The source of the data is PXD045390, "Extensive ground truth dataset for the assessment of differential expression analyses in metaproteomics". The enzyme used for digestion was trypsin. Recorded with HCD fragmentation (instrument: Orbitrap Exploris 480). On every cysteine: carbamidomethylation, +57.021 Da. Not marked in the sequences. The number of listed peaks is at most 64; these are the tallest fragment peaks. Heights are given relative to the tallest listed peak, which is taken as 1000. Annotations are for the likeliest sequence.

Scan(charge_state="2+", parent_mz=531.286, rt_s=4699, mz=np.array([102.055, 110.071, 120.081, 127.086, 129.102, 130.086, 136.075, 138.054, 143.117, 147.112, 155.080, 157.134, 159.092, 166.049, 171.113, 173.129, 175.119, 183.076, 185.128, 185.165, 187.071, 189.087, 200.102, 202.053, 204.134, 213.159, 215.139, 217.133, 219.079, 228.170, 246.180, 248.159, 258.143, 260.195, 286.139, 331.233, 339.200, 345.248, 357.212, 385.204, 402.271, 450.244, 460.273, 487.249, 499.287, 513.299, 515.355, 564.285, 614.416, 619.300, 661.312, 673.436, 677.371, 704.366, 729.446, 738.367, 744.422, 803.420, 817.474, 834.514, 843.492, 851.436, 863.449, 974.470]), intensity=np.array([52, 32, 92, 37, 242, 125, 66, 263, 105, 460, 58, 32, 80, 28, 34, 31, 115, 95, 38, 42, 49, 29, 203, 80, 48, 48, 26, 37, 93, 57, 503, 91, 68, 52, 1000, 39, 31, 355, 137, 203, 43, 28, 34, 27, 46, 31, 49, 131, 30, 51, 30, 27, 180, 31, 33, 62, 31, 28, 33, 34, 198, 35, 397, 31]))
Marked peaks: 147.112 is y1, 260.195 is y2, 331.233 is y3, 402.271 is y4, 515.355 is y5, 614.416 is y6, 729.446 is y7, 843.492 is y8, 219.079 is b2, 129.102 is y1-H2O, 130.086 is y1-NH3, 487.249 is y9-NH3²⁺, 155.080 is b2-CH4SO, 499.287 is precursor-CH4SO²⁺
Best match: AM[Oxidation]NDVLAALK
How sure: near certain
Formula: C45H80N12O15S; Calculated mass: 1060.5587 Da; Explained intensity: 22%; Bond coverage: 8 of 9; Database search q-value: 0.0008; Observed mass: 1060.557 Da